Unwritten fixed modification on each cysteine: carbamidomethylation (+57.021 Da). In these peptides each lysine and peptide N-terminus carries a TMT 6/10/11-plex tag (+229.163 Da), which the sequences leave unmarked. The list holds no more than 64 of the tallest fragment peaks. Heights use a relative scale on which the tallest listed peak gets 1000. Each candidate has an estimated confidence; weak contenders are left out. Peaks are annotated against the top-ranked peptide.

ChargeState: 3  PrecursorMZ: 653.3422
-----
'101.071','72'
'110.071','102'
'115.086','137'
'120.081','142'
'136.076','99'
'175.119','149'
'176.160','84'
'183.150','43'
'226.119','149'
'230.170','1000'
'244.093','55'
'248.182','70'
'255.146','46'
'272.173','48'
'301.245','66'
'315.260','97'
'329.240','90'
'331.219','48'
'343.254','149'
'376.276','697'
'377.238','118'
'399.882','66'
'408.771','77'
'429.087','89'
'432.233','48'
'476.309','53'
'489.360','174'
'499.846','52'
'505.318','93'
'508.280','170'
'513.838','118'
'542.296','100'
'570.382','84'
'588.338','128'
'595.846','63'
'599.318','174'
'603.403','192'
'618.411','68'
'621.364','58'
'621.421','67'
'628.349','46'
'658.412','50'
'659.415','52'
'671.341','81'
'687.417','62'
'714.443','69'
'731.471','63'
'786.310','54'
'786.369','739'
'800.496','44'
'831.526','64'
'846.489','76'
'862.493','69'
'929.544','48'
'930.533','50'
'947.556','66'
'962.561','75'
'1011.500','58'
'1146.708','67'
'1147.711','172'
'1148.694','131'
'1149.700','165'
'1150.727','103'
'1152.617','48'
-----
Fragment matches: 230.170: whole tag | 786.369: b4 | 376.276: y1 | 603.403: y3 | 489.360: y2 | 508.280: b2 | 120.081: imm. F | 377.238: b1 | 136.076: imm. Y | 671.341: b3 | 846.489: y5 | 101.071: imm. Q
Rank 1: FMYDPQTDQNIK (confident, 99%)
Mods: only the fixed ones | Elemental formula: C82[13C]8H138N18[15N]2O26S | Calculated mass: 1957.0021 Da | Intensity explained: 46% | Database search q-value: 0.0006 | Source protein: Ubiquitin carboxyl-terminal hydrolase 7 (Usp7, Q4VSI4) | Position in protein: 410-421 | Observed mass: 1957.005 Da | Stretches of unproven order: P5-T7, D8-Q9

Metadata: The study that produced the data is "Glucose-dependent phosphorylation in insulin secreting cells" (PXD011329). The sample comes from Rattus norvegicus. Digestion was done with trypsin. MS/MS acquired on LTQ Orbitrap Elite.